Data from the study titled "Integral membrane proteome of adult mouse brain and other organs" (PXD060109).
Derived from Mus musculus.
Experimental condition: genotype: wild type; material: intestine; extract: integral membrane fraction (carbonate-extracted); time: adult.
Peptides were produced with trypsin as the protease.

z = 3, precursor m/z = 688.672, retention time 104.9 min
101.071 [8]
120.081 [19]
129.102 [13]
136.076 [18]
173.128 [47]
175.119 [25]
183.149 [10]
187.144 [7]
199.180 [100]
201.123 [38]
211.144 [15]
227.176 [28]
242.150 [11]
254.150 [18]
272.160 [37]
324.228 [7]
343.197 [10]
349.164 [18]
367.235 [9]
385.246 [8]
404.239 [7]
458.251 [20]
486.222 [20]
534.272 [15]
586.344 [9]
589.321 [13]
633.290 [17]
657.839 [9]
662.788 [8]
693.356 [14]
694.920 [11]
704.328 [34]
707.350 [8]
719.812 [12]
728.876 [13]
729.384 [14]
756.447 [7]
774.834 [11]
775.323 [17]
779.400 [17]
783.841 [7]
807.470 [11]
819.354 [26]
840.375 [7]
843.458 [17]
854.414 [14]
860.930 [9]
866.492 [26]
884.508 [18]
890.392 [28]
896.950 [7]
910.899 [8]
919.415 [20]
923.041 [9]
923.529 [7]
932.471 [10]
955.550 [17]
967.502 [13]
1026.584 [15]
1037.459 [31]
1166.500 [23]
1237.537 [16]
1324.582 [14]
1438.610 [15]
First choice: IIGTLQNSAEFADAFHC[Propionamide]R - 90%
Calculated monoisotopic mass: 2062.9895 Da; Share of listed intensity explained: 54%; Cleavages seen: 15 of 17; Protein: Neprilysin (Mme, Q61391); Location: 719-736; Species: Mus musculus; Precursor neutral mass: 2062.994 Da; Stretches of unproven order: G3-T4
Labelled peaks: 101.071 = immonium Q, 120.081 = immonium F, 175.119 = y1, 199.180 = a2, 227.176 = b2, 242.150 = int LQ, 254.150 = int IGT-H2O, 272.160 = int IGT, 343.197 = int TLQ, 349.164 = y2, 367.235 = b4-H2O, 385.246 = b4, 486.222 = y3, 633.290 = y4, 662.788 = y11++, 704.328 = y5, 719.812 = y12++, 774.834 = y13-H2O++, 775.323 = y13-NH3++, 783.841 = y13++, 819.354 = y6, 840.375 = y14++, 890.392 = y7, 910.899 = y16-NH3++, 919.415 = y16++, 1037.459 = y8, 1166.500 = y9, 1237.537 = y10, 1438.610 = y12